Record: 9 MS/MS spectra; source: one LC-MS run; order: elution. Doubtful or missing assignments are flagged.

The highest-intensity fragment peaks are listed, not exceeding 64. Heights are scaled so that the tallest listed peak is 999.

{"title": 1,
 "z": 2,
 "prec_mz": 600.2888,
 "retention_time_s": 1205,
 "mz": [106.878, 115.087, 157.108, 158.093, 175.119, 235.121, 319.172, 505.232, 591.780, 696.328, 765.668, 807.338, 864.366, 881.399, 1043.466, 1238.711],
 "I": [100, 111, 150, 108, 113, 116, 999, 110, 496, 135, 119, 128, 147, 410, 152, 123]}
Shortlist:
* RHVGMNAN[Deamidated]GSR: 99%
Modifications: deamidation on N8; Calculated monoisotopic mass: 1198.5625 Da; Error: +0.4 ppm
Fragment matches: 319.172: y3, 591.780: p-NH3++, 881.399: b8, 1043.466: y10, 157.108: y1-H2O, 864.366: b8-NH3, 807.338: y8, 175.119: y1, 505.232: y5, 158.093: y1-NH3

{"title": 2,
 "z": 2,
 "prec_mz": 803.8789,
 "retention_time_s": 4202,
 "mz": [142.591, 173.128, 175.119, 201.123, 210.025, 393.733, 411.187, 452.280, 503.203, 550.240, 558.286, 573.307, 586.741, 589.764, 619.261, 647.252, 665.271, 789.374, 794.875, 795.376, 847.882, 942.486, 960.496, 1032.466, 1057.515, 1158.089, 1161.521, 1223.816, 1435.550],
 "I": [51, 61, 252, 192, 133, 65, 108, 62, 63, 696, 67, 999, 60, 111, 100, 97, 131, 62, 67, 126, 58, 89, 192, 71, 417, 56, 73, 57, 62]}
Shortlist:
* SLVEEVERN[Deamidated]GC[Carbamidomethyl]SAR: 99%
Modifications: deamidation on N9 and carbamidomethylation on C11; Calculated monoisotopic mass: 1605.7417 Da; Error: +1.0 ppm
Fragment matches: 550.240: y5, 1057.515: b9, 175.119: y1, 201.123: b2, 665.271: y6, 795.376: p-NH3++, 589.764: y10++, 411.187: y7++, 647.252: y6-H2O, 942.486: b8, 1032.466: y9-NH3, 794.875: p-H2O++, 173.128: a2

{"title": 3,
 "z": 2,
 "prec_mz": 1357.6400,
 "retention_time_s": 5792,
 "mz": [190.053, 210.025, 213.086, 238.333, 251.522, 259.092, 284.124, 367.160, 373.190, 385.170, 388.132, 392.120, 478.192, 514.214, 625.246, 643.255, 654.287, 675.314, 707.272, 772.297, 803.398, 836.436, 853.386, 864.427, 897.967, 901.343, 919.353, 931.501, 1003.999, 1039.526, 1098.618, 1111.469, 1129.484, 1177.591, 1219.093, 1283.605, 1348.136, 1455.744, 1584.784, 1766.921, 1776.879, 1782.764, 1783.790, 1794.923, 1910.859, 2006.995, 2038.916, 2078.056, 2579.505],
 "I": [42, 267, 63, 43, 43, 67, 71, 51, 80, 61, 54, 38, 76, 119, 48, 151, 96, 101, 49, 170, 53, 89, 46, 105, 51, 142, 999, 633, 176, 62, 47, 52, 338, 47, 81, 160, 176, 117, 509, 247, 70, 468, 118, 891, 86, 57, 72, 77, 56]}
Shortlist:
* VLC[Carbamidomethyl]SSGAKKPPSGWEPIPDATEEEE via the M+1 peak: 90%
Modifications: carbamidomethylation on C3; Calculated monoisotopic mass: 2712.2589 Da
Fragment matches: 919.353: y8, 1794.923: b17, 931.501: b9, 1584.784: b15, 1782.764: y16, 1129.484: y10, 1766.921: a17, 1003.999: b19++, 1348.136: p-H2O++, 1283.605: b24++, 643.255: int(PDATEE), 901.343: y8-H2O, 514.214: int(PDATE), 1455.744: b14, 675.314: b7, 654.287: int(PPSGWE), 1910.859: y17, 1219.093: b23++, 373.190: b3, 2078.056: b20, 284.124: int(PDA), 1776.879: b17-H2O, 259.092: y2-H2O, 213.086: int(PD), 1039.526: b20++, 385.170: int(PDAT), 2006.995: b19, 388.132: y3-H2O, 803.398: b8, 1111.469: y10-H2O, 897.967: b17++, 707.272: y6, 392.120: int(C[Carbamidomethyl]SSG)

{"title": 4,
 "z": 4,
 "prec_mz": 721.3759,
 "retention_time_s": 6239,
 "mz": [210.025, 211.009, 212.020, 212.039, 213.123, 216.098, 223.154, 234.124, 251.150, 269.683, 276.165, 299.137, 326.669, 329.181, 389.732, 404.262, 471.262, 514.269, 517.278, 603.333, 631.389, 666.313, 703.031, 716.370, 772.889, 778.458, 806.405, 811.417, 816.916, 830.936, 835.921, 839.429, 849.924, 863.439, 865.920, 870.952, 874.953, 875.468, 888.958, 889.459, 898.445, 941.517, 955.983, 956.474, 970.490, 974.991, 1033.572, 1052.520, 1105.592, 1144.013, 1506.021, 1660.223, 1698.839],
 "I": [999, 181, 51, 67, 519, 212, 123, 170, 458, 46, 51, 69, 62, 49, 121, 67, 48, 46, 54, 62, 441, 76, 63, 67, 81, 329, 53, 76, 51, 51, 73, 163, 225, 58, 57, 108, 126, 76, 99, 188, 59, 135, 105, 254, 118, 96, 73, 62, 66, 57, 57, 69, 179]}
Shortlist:
* TNLPQRKPQN[Deamidated]QWEGVYYFGGITKR via the M+1 peak: 40%
* TNLPQRKPQNQWEGVYYFGGITKR via the M+2 peak: 20%
* TNLPQ[Deamidated]RKPQNQWEGVYYFGGITKR via the M+1 peak: 10%
* TNLPQRKPQ[Deamidated]NQWEGVYYFGGITKR via the M+1 peak: 10%
* another sequence or form: 20%
Fragment matches for the first candidate: 631.389: y6, 778.458: y7, 216.098: b2, 889.459: b15++, 941.517: y8, 389.732: y7++, 811.417: b13++, 404.262: y3, 1052.520: b17++, 329.181: b3, 471.262: y8++

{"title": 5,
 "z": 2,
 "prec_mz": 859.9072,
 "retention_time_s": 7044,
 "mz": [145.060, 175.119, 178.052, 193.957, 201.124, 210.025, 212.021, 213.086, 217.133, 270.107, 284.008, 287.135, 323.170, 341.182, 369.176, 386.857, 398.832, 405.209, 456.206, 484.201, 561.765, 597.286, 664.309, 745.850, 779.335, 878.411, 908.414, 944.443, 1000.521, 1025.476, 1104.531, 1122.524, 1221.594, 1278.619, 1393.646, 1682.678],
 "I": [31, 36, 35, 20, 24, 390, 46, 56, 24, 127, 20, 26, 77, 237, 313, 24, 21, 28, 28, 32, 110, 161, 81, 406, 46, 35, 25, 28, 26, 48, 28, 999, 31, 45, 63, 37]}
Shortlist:
* LDPN[Deamidated]GVPFVDMQTER: 99%
Modifications: deamidation on N4; Calculated monoisotopic mass: 1717.7981 Da; Error: +1.0 ppm; Protein match: Uncharacterized protein (Tc00.1047053511445.130, Q4DIY1); Species: Trypanosoma cruzi
Fragment matches: 1122.524: y9, 745.850: y13++, 369.176: int(PN[Deamidated]GV), 597.286: b6, 270.107: int(PN[Deamidated]G), 561.765: y9++, 664.309: y5, 1393.646: y12, 213.086: int(DP), 1025.476: y8, 779.335: y6, 1278.619: y11, 175.119: y1, 878.411: y7, 1221.594: y10, 405.209: y3, 287.135: y2-NH3, 201.124: a2

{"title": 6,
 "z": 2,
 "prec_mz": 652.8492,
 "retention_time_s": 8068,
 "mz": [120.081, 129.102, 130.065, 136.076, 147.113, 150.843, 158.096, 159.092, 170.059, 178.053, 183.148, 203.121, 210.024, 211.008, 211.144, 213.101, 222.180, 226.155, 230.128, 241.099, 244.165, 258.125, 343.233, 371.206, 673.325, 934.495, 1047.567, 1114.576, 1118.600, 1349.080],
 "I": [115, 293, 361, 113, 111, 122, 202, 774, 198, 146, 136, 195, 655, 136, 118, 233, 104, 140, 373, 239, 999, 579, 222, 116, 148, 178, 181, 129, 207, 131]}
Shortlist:
* WALTDN[Deamidated]FLVPK: 90%
Modifications: deamidation on N6; Calculated monoisotopic mass: 1303.6812 Da; Error: +2.0 ppm
Fragment matches: 244.165: y2, 159.092: immonium W, 258.125: b2, 230.128: a2, 129.102: y1-H2O, 343.233: y3, 1118.600: y10, 1047.567: y9, 934.495: y8, 226.155: y2-H2O, 371.206: b3, 120.081: immonium F, 147.113: y1

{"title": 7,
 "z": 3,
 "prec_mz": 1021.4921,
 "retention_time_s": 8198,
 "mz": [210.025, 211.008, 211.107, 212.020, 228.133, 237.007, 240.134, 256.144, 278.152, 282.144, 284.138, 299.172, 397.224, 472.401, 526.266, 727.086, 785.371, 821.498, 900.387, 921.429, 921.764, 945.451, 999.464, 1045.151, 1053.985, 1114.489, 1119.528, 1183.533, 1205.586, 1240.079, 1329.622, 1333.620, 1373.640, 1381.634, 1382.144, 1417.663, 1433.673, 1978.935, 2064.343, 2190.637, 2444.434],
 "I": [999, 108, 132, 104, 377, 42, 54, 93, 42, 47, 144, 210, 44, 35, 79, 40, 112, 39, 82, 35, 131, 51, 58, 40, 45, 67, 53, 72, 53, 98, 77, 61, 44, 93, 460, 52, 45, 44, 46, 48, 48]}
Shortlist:
* NLAPWLEMYQKELDSKDVDFC[Carbamidomethyl]SLMK via the M+2 peak: 85%
* another sequence or form: 15%
Modifications: carbamidomethylation on C21; Calculated monoisotopic mass: 3059.4443 Da
Fragment matches: 1382.144: y22++ 13C, 228.133: b2, 299.172: b3, 211.107: b2-NH3, 921.764: y22+++ 13C, 785.371: y6, 1240.079: y20++, 1381.634: y22++, 900.387: y7, 526.266: int(PWLE), 1329.622: y11, 1183.533: y19++, 1114.489: y9, 999.464: y8, 282.144: b3-NH3, 397.224: int(PWL), 278.152: y2, 921.429: y22+++

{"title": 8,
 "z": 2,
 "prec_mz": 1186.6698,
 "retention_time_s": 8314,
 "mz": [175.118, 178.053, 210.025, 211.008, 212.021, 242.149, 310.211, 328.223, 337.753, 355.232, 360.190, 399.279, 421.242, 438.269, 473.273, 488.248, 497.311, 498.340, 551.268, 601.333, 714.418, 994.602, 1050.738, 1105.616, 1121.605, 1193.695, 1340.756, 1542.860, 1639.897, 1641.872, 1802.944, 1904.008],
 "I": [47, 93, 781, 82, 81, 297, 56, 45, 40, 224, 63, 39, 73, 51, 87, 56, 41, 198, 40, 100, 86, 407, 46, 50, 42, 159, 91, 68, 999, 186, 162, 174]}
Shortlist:
* IQLLTYPMAFAQPQATVPLLR via the M+1 peak: 99%
Modifications: none; Calculated monoisotopic mass: 2370.3134 Da
Fragment matches: 1639.897: y15, 994.602: y9, 242.149: b2, 355.232: b3, 498.340: y4, 1904.008: y17, 1802.944: y16, 1193.695: y11, 1340.756: y12, 714.418: b6-H2O, 1542.860: y14, 310.211: int(VPL), 1105.616: y10-NH3, 175.118: y1, 328.223: int(LLT)

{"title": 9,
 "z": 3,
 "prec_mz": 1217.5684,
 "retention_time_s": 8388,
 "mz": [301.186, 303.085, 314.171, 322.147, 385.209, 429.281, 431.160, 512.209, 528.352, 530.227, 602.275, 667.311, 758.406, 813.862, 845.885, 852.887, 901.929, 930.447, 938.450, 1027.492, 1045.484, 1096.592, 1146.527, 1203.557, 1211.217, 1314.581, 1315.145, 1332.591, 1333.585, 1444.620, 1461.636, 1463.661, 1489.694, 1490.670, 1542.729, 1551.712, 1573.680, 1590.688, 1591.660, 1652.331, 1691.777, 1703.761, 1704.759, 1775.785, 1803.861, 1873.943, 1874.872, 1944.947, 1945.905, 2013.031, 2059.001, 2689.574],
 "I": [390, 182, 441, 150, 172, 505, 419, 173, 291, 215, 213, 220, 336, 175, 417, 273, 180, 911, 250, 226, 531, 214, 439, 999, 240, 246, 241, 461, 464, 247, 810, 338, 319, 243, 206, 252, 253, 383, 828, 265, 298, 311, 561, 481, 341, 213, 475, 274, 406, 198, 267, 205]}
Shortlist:
* ESMTVDDEIARLEAELAALEEEGTDGDDDVKGPK via the M+3 peak: 90%
Modifications: none; Calculated monoisotopic mass: 3646.6680 Da; Protein match: Uncharacterized protein (ECC02_004708, A0A7J6Y5Y5); Species: Trypanosoma cruzi
Fragment matches: 1203.557: y12, 930.447: y9, 1461.636: y14, 1704.759: y16 13C, 1045.484: y10, 429.281: y4, 1333.585: y13 13C, 1332.591: y13, 314.171: int(EIA), 1146.527: y11, 431.160: b4-H2O, 301.186: y3, 1590.688: y15, 758.406: y7, 1489.694: b13, 1703.761: y16, 528.352: y5, 1944.947: b18, 1573.680: y15-NH3, 1444.620: y14-NH3, 1314.581: y13-H2O, 530.227: b5-H2O, 602.275: y12++, 1542.729: b14-H2O, 901.929: b16++, 385.209: int(AELA)

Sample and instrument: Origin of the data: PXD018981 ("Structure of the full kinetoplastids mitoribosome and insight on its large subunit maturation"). Organisms in this study: Leishmania tarentolae and Trypanosoma cruzi cruzi. The digest was prepared with trypsin. The experiment used Q Exactive as its mass spectrometer.